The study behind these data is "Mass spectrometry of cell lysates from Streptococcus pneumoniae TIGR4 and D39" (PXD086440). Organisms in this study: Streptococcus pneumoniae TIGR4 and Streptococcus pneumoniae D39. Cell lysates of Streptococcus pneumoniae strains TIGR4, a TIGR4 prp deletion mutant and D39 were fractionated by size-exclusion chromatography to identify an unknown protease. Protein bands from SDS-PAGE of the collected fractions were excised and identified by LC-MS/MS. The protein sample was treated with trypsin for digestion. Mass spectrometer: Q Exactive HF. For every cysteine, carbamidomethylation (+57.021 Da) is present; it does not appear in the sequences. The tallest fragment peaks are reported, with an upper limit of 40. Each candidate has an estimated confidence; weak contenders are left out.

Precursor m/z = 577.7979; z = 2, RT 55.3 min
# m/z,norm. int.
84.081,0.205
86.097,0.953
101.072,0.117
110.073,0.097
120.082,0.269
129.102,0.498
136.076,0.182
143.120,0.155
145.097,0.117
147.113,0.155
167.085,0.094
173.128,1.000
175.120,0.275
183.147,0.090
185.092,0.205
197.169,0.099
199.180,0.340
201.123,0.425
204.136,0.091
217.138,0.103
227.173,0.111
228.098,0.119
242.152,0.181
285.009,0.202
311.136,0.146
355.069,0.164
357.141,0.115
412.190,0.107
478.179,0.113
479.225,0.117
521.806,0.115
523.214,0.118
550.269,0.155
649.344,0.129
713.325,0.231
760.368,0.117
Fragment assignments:
y1	147.113
y2	204.136
y4	479.225
y5	550.269
y6	713.325
b2	201.123
y1-H2O	129.102
a2	173.128
int(LQ)	242.152
imm(K-NH3)	84.081
imm(L/I)	86.097
imm(Q)	101.072
imm(Y)	136.076
Top candidate: SILQYAM(ox)QGK (prob. 99%)
Chemical formula: C50H83N13O16S
Theoretical neutral mass: 1153.5801 Da
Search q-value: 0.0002
Measured neutral mass: 1153.581 Da